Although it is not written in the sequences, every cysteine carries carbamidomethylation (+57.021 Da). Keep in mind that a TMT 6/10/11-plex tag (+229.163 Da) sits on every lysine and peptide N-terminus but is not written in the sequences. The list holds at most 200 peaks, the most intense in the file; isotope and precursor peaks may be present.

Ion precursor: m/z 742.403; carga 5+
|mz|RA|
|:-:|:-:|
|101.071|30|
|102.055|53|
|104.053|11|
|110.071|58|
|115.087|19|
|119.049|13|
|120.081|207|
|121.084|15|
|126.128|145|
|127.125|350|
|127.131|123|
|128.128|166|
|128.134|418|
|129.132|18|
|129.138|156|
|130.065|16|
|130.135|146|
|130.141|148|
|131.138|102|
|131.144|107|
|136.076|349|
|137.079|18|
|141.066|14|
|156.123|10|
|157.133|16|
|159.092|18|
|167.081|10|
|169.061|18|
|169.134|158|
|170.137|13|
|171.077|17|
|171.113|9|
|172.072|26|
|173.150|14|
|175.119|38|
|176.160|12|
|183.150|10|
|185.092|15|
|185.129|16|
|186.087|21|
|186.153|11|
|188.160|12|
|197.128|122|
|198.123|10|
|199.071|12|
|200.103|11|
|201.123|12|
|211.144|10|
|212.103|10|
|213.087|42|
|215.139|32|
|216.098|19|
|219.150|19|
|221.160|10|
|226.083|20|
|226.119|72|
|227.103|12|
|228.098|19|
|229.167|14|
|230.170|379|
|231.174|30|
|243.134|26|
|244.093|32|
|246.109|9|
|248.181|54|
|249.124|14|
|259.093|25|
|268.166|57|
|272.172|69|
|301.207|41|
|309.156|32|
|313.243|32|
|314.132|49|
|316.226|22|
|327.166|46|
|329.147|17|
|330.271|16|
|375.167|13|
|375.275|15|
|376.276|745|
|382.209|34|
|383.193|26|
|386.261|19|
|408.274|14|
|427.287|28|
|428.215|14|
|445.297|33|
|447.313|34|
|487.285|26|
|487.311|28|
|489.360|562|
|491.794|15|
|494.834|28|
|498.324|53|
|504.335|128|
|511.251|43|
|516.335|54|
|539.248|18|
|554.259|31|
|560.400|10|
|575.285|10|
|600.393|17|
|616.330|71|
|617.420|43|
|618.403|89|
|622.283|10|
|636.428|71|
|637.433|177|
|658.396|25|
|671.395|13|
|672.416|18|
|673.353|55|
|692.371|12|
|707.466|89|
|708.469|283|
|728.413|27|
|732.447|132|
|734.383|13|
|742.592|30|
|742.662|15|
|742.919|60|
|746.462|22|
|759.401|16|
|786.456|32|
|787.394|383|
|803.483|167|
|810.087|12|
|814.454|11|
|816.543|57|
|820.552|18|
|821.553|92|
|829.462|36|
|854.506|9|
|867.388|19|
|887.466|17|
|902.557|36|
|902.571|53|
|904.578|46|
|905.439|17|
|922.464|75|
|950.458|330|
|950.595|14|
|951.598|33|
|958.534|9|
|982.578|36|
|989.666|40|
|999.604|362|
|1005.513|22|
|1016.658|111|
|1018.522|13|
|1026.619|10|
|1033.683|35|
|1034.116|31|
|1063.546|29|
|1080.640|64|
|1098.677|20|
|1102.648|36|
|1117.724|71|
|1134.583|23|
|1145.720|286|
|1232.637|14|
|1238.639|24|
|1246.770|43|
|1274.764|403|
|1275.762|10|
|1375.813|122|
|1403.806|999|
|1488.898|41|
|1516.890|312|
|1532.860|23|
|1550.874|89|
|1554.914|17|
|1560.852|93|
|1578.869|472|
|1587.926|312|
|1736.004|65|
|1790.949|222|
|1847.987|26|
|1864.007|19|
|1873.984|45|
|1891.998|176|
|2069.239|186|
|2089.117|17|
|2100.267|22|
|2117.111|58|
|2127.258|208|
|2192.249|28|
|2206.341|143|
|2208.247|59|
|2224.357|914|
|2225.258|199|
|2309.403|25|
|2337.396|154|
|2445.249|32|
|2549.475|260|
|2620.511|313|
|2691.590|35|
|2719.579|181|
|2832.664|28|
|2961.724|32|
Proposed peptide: AWEGNYLASKPDTPQTSGTFVPVANELK - 99%
Formula: C160[13C]12H266N37[15N]3O50; Cleavages seen: 21 of 27; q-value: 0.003; Protein match: Unconventional myosin-Id (MYO1D, O94832); Residues: 822-849; Observed mass: 3706.979 Da; Residues the ladder does not order: S9-K10, P11-D12, P14-Q15, T16-S17, G18-F20
Ions assigned: 376.28 -> y1 +K; 489.36 -> y2 +L; 618.40 -> y3 +E; 732.45 -> y4 +N; 803.48 -> y5 +A; 902.56 -> y6 +V; 999.60 -> y7 +P; 1098.68 -> y8 +V; 1403.81 -> y11 +GTF; 301.21 -> b1 +A; 487.29 -> b2 +W; 616.33 -> b3 +E; 673.35 -> b4 +G; 787.39 -> b5 +N; 950.46 -> b6 +Y; 1063.55 -> b7 +L; 1134.58 -> b8 +A; 1578.87 -> b10 +SK; 1790.95 -> b12 +PD; 1892.00 -> b13 +T; 2117.11 -> b15 +PQ; 600.39 -> y3-H2O; 786.46 -> y5-NH3; 982.58 -> y7-NH3; 491.79 -> y7-NH3^2; 1560.85 -> b10-H2O; 829.46 -> b11-H2O^2; 887.47 -> b12-NH3^2; 1873.98 -> b13-H2O; 2445.25 -> b19-H2O; 759.40 -> a5; 922.46 -> a6; 1550.87 -> a10; 1864.01 -> a13; 2089.12 -> a15; 157.13 -> int(LA-CO); 169.13 -> int(VP-CO); 171.11 -> int(VA); 172.07 -> int(GN); 185.09 -> int(PD-CO); 185.13 -> int(LA); 186.09 -> int(AN); 197.13 -> int(VP); 198.12 -> int(PQ-CO); 213.09 -> int(PD); 215.14 -> int(EL-CO); 216.10 -> int(NE-CO); 226.08 -> int(NE-H2O); 226.12 -> int(PQ); 228.10 -> int(TSG-H2O); 243.13 -> int(EL); 244.09 -> int(NE); 246.11 -> int(TSG); 249.12 -> int(TF); 268.17 -> int(PVA); 309.16 -> int(TPQ-H2O); 327.17 -> int(TPQ); 382.21 -> int(PVAN); 427.29 -> int(SK-H2O); 428.22 -> int(TPQT); 445.30 -> int(SK); 498.32 -> int(ASK-H2O); 511.25 -> int(PVANE); 516.34 -> int(ASK); 539.25 -> int(PDTPQ); 671.40 -> int(KPDT); 101.07 -> immonium Q; 102.06 -> immonium E; 120.08 -> immonium F; 136.08 -> immonium Y; 159.09 -> immonium W; 230.17 -> whole tag; 126.13 -> tag reporter; 127.13 -> tag reporter; 127.13 -> tag reporter; 128.13 -> tag reporter; 128.13 -> tag reporter; 129.13 -> tag reporter; 129.14 -> tag reporter; 130.14 -> tag reporter; 130.14 -> tag reporter; 131.14 -> tag reporter; 131.14 -> tag reporter; 121.08 -> immonium F isotope; 137.08 -> immonium Y isotope; 170.14 -> int(VP-CO) isotope; 231.17 -> whole tag isotope

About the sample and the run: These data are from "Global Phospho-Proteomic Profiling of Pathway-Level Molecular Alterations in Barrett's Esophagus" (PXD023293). Sampled organism(s): Homo sapiens. Sample conditions: material: esophageal biopsy; multiplexed: Barrett's esophagus, paired adjacent normal and non-Barrett's control biopsies. Cleaved with trypsin. MS used: Q Exactive HF-X. Peaks come from MaxQuant's processed lists, in which most multiply charged fragments are given as 1+.